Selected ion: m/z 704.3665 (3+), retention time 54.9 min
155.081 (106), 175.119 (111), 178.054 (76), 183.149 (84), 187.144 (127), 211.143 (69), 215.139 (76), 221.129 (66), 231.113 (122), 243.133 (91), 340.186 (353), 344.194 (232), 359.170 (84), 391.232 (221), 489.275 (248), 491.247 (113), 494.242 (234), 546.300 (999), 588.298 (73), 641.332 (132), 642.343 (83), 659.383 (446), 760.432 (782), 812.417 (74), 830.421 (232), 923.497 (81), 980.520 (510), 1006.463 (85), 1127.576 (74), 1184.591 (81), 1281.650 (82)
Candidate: FTIEPLEPGFGYTLGNSLR [0.99]
Theoretical neutral mass: 2110.0735 Da | Matched intensity: 89% | Bonds covered: 12 of 18 | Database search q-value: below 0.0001 | Protein match: DNA-directed RNA polymerase subunit alpha (rpoA, A0A9R0NRB7) | Species: Amycolatopsis mediterranei | Measured neutral mass: 2110.078 Da | Residues the ladder does not order: F1-E4, L6-E7, N16-L18
Fragment matches:
155.081 106 internal PG
175.119 111 y1+
178.054 76 none
183.149 84 internal PL-CO
187.144 127 internal TI-CO
211.143 69 internal PL
215.139 76 internal TI
221.129 66 a2+
231.113 122 b2-H2O+
243.133 91 internal IE
340.186 353 internal IEP
344.194 232 b3-H2O+
359.170 84 internal PGFG
391.232 221 none
489.275 248 y4+
491.247 113 b4+
494.242 234 none
546.300 999 y5+
588.298 73 b5+
641.332 132 y12++
642.343 83 none
659.383 446 y6+
760.432 782 y7+
812.417 74 b7-H2O+
830.421 232 b7+
923.497 81 y8+
980.520 510 y9+
1006.463 85 none
1127.576 74 y10+
1184.591 81 y11+
1281.650 82 y12+

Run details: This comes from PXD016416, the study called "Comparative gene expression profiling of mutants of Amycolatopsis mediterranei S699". The material is from Amycolatopsis mediterranei S699. The sample: material: cells. Protease used: trypsin. The mass spectrometer used for acquisition was Q Exactive.